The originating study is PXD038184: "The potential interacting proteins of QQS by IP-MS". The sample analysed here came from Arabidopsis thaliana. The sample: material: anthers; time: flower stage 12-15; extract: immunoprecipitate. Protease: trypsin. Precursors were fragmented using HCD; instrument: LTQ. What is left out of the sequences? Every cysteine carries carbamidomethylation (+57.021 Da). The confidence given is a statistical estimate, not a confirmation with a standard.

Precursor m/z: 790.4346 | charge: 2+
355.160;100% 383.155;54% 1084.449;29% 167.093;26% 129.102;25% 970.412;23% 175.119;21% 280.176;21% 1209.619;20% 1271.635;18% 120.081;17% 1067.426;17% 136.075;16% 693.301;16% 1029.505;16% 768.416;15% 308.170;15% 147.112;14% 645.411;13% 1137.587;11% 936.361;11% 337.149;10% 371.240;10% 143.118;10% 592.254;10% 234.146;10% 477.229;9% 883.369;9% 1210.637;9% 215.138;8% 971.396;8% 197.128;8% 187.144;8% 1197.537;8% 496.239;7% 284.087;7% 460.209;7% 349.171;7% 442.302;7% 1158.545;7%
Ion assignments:
175.12: y1
1209.62: y10
215.14: b2
371.24: b3
197.13: b2-H2O
187.14: a2
120.08: F immonium
136.08: Y immonium
Likeliest peptide: TLRPYFELTNAVR
Probability correct: 90%
Chemical formula: C72H114N20O20 | Intensity explained: 17% | Cleavages seen: 3 of 12 | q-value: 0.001 | Observed mass: 1578.855 Da | Order not shown by the fragments: T1-L2, P4-V12